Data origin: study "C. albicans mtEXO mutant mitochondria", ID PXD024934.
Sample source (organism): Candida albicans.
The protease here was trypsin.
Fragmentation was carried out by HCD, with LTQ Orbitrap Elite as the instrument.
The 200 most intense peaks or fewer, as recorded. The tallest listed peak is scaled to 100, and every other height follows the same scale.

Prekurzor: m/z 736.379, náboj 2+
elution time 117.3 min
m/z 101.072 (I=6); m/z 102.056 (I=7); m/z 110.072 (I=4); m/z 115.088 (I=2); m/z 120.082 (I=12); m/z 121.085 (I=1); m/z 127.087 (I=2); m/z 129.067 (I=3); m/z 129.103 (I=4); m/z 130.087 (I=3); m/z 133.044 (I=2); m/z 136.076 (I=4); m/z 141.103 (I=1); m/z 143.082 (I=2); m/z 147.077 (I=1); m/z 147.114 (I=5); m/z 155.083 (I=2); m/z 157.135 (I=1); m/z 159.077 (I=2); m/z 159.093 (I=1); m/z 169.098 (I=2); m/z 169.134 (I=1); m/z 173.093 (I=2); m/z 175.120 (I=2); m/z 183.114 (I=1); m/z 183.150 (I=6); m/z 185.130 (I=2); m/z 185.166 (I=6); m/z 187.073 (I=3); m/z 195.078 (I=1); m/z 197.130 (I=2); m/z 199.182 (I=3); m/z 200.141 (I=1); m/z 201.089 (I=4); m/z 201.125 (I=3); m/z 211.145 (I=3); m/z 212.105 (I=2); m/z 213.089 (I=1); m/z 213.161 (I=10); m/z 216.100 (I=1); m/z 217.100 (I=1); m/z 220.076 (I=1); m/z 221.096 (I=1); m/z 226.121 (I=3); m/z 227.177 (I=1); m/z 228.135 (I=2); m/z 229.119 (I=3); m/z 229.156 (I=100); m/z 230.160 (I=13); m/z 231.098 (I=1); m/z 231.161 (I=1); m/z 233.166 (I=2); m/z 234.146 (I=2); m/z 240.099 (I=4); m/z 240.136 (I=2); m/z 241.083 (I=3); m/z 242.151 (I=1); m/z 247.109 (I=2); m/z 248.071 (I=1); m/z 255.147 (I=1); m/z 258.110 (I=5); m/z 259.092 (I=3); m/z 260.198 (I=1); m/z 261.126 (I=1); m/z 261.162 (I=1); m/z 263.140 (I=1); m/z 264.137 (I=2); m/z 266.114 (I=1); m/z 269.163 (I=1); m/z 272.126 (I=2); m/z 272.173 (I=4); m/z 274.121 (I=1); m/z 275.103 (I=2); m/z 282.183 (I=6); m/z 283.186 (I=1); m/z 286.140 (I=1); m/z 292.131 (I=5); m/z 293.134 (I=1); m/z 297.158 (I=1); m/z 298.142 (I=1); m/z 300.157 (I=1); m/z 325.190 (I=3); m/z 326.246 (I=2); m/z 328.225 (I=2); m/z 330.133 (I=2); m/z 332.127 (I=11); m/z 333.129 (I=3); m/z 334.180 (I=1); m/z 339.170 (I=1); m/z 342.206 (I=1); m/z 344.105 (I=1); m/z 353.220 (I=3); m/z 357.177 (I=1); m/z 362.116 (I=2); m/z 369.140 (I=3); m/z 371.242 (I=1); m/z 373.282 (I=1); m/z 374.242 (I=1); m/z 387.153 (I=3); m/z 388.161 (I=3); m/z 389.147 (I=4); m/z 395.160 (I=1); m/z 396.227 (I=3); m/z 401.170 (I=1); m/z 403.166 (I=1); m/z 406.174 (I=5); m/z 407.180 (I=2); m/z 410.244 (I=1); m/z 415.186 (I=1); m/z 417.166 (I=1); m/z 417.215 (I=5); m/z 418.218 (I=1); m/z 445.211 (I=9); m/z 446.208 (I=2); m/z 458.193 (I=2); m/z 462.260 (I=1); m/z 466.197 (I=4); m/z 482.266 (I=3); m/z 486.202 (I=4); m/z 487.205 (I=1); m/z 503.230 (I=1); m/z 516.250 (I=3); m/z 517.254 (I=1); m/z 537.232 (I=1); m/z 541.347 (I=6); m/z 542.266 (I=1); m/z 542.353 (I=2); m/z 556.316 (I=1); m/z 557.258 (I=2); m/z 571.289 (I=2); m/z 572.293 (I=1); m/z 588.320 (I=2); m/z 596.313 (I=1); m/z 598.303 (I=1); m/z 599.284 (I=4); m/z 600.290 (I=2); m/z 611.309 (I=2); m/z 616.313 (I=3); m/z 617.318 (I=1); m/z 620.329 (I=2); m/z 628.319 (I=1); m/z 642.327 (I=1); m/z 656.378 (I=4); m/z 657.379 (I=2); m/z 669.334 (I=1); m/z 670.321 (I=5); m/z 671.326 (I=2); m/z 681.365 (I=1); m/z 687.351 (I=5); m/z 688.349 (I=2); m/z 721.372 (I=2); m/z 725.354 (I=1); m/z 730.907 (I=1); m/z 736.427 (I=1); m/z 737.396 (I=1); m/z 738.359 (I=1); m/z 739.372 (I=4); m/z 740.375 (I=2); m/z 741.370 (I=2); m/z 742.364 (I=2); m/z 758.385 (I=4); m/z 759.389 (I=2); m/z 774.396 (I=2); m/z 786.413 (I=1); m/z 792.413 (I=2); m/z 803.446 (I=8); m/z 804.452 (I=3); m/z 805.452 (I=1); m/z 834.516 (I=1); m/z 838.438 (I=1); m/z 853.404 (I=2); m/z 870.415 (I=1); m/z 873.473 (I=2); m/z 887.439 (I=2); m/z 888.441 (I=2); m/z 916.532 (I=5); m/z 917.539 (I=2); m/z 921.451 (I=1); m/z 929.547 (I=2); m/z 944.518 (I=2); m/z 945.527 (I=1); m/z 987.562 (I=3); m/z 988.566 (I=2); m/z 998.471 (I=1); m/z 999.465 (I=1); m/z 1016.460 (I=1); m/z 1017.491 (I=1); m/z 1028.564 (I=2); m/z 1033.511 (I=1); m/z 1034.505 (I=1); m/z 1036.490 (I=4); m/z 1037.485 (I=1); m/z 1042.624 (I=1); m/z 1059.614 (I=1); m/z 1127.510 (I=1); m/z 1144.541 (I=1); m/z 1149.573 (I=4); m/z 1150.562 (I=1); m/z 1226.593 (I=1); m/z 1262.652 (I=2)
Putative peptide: QYNPLAAEEQVPL (prob. 0.99)
Elemental formula: C66H102N16O22
Cleavages seen: 9 of 12
Protein match: ATP synthase subunit alpha (ATP1, A0A1D8PDC4)
Residues: 470-482
Neutral mass: 1470.743 Da
Termini: one end was not made by the enzyme
Residues the ladder does not order: Q1-Y2, E9-Q10, P12-L13
What each peak is: y2 229.156; y2 isotope 230.160; imm(E) 102.056; a1 101.072; internal-PLA 282.183; b2 292.131; b6 687.351; b6-NH3 670.321; b3 406.174; b5-NH3 599.284; imm(Y) 136.076; b3-NH3 389.147; b4-NH3 486.202; b7 758.385; internal-PLAAE 482.266; internal-EEQ 387.153; b5 616.313; internal-NPL 325.190; y2-H2O 211.145; internal-EEQ-H2O 369.140; internal-NPLA 396.227; b3-H2O 388.161; internal-PLAA 353.220; y3 328.225; internal-PLAAEE 611.309; internal-AAE 272.126; internal-AEEQ 458.193; b2-NH3 275.103; b8 887.439; b6 isotope 688.349; b7 isotope 759.389; a2 264.137; internal-AEE 330.133; b6-NH3 isotope 671.326; b5-NH3 isotope 600.290; b8 isotope 888.441; a5 588.320; b3 isotope 407.180; b2-H2O 274.121; b4 503.230; b6-H2O 669.334; b5-H2O 598.303; internal-AAEE 401.170; internal-PLA isotope 283.186; b4-NH3 isotope 487.205; b2 isotope 293.134; internal-EQV-H2O 339.170; b10-NH3 1127.510; b10 1144.541; internal-EQV 357.177; b9-H2O 998.471; y8-H2O 838.438; y2 2nd isotope 231.161; b5 isotope 617.318